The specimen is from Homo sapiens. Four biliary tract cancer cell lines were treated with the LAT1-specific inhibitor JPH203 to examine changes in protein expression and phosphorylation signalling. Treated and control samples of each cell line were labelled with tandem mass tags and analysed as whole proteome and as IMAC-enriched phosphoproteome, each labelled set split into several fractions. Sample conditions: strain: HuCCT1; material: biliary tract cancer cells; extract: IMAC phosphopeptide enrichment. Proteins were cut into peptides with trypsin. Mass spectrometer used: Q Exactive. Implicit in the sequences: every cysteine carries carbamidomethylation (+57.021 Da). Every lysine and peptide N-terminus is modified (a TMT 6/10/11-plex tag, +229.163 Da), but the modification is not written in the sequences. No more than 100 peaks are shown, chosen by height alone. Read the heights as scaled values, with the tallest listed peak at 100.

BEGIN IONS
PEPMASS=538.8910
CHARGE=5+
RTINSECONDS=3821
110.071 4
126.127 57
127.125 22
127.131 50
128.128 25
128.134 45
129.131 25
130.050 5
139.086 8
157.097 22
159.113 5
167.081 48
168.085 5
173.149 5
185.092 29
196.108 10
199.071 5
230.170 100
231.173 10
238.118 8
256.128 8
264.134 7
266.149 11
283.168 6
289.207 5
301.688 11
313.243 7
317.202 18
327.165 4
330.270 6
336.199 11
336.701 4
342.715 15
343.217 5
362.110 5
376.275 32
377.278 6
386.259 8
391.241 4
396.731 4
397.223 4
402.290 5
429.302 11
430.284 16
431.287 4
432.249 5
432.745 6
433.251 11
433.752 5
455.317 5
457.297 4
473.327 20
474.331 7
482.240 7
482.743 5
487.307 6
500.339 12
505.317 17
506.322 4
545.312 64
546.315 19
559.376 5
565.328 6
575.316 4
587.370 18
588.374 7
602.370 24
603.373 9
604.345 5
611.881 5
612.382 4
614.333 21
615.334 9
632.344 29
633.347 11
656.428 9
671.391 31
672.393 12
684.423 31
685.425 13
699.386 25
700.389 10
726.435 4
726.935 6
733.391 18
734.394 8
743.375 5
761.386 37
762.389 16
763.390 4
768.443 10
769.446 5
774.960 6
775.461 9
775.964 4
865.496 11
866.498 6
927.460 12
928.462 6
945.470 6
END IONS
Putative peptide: SLDSEPSVPSAAKPPS(ph)PEK
Match probability: 99%
Other possibilities: n/a
Molecular formula: C107[13C]12H196N24[15N]3O40P
Error: +0.1 ppm
Intensity explained: 75%
Protein match: Pogo transposable element with ZNF domain (POGZ, Q7Z3K3)
Residues: 410-428
Taxon: Homo sapiens
Neutral mass: 2689.419 Da
Peak assignments:
| m/z | ion |
|---|---|
| 126.127 | tag reporter |
| 127.125 | tag reporter |
| 127.131 | tag reporter |
| 128.128 | tag reporter |
| 128.134 | tag reporter |
| 129.131 | tag reporter |
| 230.170 | tag ion |
| 231.173 | tag ion isotope |
| 238.118 | internal PSA-H2O |
| 256.128 | internal PSA |
| 289.207 | a1 |
| 301.688 | y3++ |
| 317.202 | b1 |
| 327.165 | internal PSAA |
| 336.199 | y4-H3PO4++ |
| 336.701 | y4-H3PO4++ isotope |
| 362.110 | internal PPS(ph) |
| 376.275 | y1 |
| 377.278 | y1 isotope |
| 402.290 | a2 |
| 430.284 | b2 |
| 431.287 | b2 isotope |
| 433.251 | y6-H3PO4++ |
| 433.752 | y6-H3PO4++ isotope |
| 482.240 | y6++ |
| 482.743 | y6++ isotope |
| 487.307 | y2-H2O |
| 500.339 | internal AAK |
| 505.317 | y2 |
| 506.322 | y2 isotope |
| 545.312 | b3 |
| 546.315 | b3 isotope |
| 587.370 | internal SAAK |
| 588.374 | internal SAAK isotope |
| 602.370 | y3 |
| 603.373 | y3 isotope |
| 604.345 | a4 |
| 611.881 | y7-H3PO4++ |
| 612.382 | y7-H3PO4++ isotope |
| 614.333 | b4-H2O |
| 615.334 | b4-H2O isotope |
| 632.344 | b4 |
| 633.347 | b4 isotope |
| 671.391 | y4-H3PO4 |
| 672.393 | y4-H3PO4 isotope |
| 684.423 | internal PSAAK |
| 685.425 | internal PSAAK isotope |
| 726.435 | y10-H3PO4++ |
| 726.935 | y10-H3PO4++ isotope |
| 733.391 | a5 |
| 734.394 | a5 isotope |
| 743.375 | b5-H2O |
| 761.386 | b5 |
| 762.389 | b5 isotope |
| 763.390 | b5 2nd isotope |
| 768.443 | y5-H3PO4 |
| 769.446 | y5-H3PO4 isotope |
| 774.960 | y11-H3PO4++ |
| 775.461 | y11-H3PO4++ isotope |
| 775.964 | y11-H3PO4++ 2nd isotope |
| 865.496 | y6-H3PO4 |
| 866.498 | y6-H3PO4 isotope |
| 927.460 | b7-H2O |
| 928.462 | b7-H2O isotope |
| 945.470 | b7 |